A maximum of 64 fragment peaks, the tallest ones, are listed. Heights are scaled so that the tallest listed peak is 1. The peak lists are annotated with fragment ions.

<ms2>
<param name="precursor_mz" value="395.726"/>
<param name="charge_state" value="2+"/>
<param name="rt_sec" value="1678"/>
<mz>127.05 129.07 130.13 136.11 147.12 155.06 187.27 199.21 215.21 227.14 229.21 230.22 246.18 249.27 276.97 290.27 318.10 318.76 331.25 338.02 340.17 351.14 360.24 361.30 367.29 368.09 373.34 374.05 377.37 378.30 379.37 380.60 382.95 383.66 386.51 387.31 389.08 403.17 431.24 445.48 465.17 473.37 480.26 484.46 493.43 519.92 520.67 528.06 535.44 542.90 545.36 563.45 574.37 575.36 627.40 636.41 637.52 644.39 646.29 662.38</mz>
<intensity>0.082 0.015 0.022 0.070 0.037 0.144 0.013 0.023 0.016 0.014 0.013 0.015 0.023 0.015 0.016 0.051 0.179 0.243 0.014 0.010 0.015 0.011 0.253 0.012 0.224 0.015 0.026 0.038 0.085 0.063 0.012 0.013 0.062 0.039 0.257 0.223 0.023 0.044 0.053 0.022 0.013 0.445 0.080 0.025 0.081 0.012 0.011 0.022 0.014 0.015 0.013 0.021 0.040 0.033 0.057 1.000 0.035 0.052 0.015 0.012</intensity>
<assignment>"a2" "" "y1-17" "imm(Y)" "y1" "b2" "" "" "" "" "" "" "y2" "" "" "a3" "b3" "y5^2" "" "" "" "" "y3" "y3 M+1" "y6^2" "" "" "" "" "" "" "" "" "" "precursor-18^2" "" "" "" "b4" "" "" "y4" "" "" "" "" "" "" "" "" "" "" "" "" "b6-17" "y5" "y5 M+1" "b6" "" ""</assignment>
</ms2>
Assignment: GPYINVK (prob. 0.99)
Molecular formula: C37H59N9O10
Calculated mass: 789.4385 Da
Intensity explained: 72%
Backbone bonds with an ion: 6 of 6
Species: Bacteroides thetaiotaomicron
Precursor neutral mass: 789.437 Da

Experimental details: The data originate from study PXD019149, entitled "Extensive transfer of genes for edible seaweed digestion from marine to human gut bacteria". Organism of origin: Bacteroides thetaiotaomicron. Recorded for this sample: strain: 3731. Proteins were proteolysed with trypsin. Fragmentation by CID; spectra measured on LTQ Orbitrap Classic. Fragment tolerance: 0.5 m/z.